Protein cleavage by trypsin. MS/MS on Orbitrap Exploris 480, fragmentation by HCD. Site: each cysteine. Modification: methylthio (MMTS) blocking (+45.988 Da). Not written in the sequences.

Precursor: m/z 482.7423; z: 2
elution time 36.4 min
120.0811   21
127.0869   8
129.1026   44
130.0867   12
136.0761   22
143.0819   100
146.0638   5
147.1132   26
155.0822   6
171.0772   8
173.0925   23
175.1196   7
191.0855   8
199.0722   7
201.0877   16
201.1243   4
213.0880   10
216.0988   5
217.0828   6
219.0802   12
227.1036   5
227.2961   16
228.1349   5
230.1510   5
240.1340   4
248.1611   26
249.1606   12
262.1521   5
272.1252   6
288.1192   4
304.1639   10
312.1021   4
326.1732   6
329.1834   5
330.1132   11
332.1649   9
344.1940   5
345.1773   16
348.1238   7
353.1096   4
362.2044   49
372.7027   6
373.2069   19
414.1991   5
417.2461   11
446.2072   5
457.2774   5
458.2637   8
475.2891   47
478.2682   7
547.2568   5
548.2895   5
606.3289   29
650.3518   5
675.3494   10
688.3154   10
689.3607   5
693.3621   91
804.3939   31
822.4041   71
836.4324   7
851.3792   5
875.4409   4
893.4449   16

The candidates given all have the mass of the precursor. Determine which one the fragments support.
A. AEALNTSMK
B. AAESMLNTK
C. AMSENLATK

Best fit: B

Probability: 99%
What each peak is: 129.1026 -> y1-H2O, 130.0867 -> y1-NH3, 143.0819 -> b2, 147.1132 -> y1, 173.0925 -> AE-CO internal, 191.0855 -> SM-CO internal, 199.0722 -> ES-H2O internal, 201.0877 -> AE internal, 216.0988 -> NT internal, 217.0828 -> ES internal, 219.0802 -> SM internal, 228.1349 -> LN internal, 230.1510 -> y2-H2O, 248.1611 -> y2, 272.1252 -> b3, 288.1192 -> AES internal, 329.1834 -> LNT internal, 330.1132 -> ESM-H2O internal, 332.1649 -> SML internal, 344.1940 -> y3-H2O, 345.1773 -> y3-NH3, 348.1238 -> ESM internal, 362.2044 -> y3, 446.2072 -> SMLN internal, 457.2774 -> y4-H2O, 458.2637 -> y4-NH3, 475.2891 -> y4, 606.3289 -> y5, 675.3494 -> y6-H2O, 693.3621 -> y6, 804.3939 -> y7-H2O, 822.4041 -> y7, 893.4449 -> y8